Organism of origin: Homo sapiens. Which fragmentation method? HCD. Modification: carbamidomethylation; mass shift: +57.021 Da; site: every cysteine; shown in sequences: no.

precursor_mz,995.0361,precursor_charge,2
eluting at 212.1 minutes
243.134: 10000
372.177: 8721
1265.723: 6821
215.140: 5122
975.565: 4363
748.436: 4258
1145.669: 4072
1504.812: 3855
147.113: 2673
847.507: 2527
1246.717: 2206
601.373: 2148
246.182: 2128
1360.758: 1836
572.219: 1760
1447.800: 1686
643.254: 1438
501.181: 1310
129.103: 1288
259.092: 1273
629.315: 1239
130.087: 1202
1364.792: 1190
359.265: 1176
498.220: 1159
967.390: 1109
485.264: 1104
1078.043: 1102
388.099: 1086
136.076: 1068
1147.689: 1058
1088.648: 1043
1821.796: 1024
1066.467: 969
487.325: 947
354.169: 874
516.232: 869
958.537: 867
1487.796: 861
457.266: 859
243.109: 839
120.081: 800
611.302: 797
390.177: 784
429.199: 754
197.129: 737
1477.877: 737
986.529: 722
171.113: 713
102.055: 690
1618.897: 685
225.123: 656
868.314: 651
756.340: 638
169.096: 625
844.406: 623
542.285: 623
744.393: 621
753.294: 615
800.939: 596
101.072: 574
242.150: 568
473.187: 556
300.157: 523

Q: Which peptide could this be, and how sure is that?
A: {"LEELGSNTGIQVFNQIVK": "99%"}

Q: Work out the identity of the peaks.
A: 147.113 = y1, 246.182 = y2, 359.265 = y3, 487.325 = y4, 601.373 = y5, 748.436 = y6, 847.507 = y7, 975.565 = y8, 1088.648 = y9, 1145.669 = y10, 1246.717 = y11, 1360.758 = y12, 1447.800 = y13, 1504.812 = y14, 243.134 = b2, 372.177 = b3, 485.264 = b4, 542.285 = b5, 629.315 = b6, 844.406 = b8, 129.103 = y1-H2O, 130.087 = y1-NH3, 958.537 = y8-NH3, 1487.796 = y14-NH3, 744.393 = y14-NH3++, 800.939 = y15-NH3++, 225.123 = b2-H2O, 354.169 = b3-H2O, 611.302 = b6-H2O, 215.140 = a2, 457.266 = a4, 986.529 = precursor-NH3++, 171.113 = LG internal, 242.150 = IQ internal, 243.109 = NQ internal, 259.092 = EE internal, 300.157 = ELG internal, 390.177 = FNQ internal, 429.199 = EELG internal, 101.072 = immonium Q, 102.055 = immonium E, 120.081 = immonium F

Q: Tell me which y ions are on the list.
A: y1, y2, y3, y4, y5, y6, y7, y8, y9, y10, y11, y12, y13 and y14.

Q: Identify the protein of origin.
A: Glia-derived nexin (SERPINE2, P07093), residues 27 to 44.